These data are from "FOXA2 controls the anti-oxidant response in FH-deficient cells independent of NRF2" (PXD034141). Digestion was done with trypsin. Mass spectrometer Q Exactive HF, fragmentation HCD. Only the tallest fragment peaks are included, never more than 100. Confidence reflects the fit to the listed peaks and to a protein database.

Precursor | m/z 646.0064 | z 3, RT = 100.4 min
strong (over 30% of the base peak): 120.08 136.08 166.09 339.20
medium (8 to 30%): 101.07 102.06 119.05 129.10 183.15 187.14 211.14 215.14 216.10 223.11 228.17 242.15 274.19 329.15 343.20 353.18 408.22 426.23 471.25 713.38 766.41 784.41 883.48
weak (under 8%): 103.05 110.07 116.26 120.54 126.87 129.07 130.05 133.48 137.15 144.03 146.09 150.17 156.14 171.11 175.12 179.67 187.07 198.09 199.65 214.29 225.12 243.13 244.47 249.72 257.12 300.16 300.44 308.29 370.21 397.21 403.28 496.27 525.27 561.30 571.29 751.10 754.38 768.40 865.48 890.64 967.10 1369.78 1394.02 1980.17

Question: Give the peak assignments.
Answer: 166.09 y1 | 329.15 y2 | 754.38 y6 | 215.14 b2 | 343.20 b3 | 471.25 b4 | 713.38 b6 | 784.41 b7 | 883.48 b8 | 766.41 b7-H2O | 865.48 b8-H2O | 187.14 a2 | 171.11 int. AV | 183.15 int. PL-CO | 187.07 int. GE | 198.09 int. QS-H2O | 211.14 int. PL | 216.10 int. QS | 225.12 int. LE-H2O | 242.15 int. IQ | 243.13 int. LE | 257.12 int. QQ | 300.16 int. EAV | 339.20 int. PLQ | 370.21 int. IQQ | 397.21 int. LGEP | 426.23 int. PLQS | 101.07 imm Q | 102.06 imm E | 120.08 imm F | 136.08 imm Y

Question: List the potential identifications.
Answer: TIQQLEAVLGEPLQSYF [0.99]

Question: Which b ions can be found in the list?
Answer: b2, b3, b4, b6, b7 and b8.